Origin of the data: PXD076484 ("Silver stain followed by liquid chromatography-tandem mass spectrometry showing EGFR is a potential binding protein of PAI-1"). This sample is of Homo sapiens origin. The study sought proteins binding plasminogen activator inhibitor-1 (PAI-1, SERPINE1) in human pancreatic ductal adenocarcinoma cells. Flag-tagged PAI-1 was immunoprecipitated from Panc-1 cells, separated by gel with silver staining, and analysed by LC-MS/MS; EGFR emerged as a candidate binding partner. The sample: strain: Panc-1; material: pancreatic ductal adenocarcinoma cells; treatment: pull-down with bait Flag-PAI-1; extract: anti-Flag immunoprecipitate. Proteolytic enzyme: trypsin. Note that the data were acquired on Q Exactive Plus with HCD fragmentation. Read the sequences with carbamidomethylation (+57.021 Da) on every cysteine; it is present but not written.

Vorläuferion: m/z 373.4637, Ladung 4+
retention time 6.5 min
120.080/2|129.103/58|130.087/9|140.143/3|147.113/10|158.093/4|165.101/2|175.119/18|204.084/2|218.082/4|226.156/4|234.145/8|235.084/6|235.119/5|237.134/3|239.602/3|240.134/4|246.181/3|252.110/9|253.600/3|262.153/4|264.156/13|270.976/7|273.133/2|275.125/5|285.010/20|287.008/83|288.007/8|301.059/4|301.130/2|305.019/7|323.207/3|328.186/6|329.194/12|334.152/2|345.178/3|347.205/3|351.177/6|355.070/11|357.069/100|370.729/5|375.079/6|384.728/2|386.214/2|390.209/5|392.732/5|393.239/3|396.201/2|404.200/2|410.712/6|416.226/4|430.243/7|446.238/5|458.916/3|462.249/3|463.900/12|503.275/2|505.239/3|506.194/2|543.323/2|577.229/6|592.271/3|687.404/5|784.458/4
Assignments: 147.113 = y1, 234.145 = y2, 687.404 = y6, 784.458 = y7, 392.732 = y7++, 351.177 = b3, 129.103 = y1-H2O, 130.087 = y1-NH3, 345.178 = y3-H2O, 334.152 = b3-NH3
Ranking:
1) VNHVEKPPKVESK - high, 90%
Mods: none
Molecular formula: C66H111N19O20
Error: +0.3 ppm
Intensity explained: 19%
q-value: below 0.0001
Protein's organism: Homo sapiens